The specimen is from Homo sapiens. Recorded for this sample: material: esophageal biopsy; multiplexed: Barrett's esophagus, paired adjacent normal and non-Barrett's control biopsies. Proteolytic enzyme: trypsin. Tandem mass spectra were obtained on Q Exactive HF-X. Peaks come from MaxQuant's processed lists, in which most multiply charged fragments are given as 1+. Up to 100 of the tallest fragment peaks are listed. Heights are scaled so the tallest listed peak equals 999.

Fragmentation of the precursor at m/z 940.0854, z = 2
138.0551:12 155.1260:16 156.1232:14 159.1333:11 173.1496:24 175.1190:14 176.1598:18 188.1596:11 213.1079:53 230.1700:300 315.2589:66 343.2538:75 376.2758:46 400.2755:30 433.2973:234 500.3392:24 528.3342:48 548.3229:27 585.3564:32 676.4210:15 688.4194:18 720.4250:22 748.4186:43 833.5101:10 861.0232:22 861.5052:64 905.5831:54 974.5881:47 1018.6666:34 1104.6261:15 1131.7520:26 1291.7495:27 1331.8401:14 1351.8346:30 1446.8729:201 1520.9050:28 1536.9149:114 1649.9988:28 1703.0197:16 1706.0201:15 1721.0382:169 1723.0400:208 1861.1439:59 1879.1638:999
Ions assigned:
230.17: whole tag
315.26: a1
343.25: b1
376.28: y1
400.28: b2
433.30: y2
500.34: a3
528.33: b3
548.32: y3
585.36: b4
676.42: y8 2+
720.43: a5
748.42: b5
833.51: a6
861.51: b6
905.58: y4
974.59: b7
1018.67: y5
1131.75: y6
1331.84: b8
1351.83: y8
1446.87: b9
1536.91: y10
1879.16: precursor
Ranked matches:
* [+229.1629]-IGQGYLIK[+229.1629]DGK[+229.1629] [99%]
Modifications: a TMT 6/10/11-plex tag on the N-terminus, a TMT 6/10/11-plex tag on K8 and a TMT 6/10/11-plex tag on K11
Theoretical neutral mass: 1878.1547 Da
Matched intensity: 77%
Cleavages seen: 10 of 10
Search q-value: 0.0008
Protein's organism: Homo sapiens
Measured neutral mass: 1878.156 Da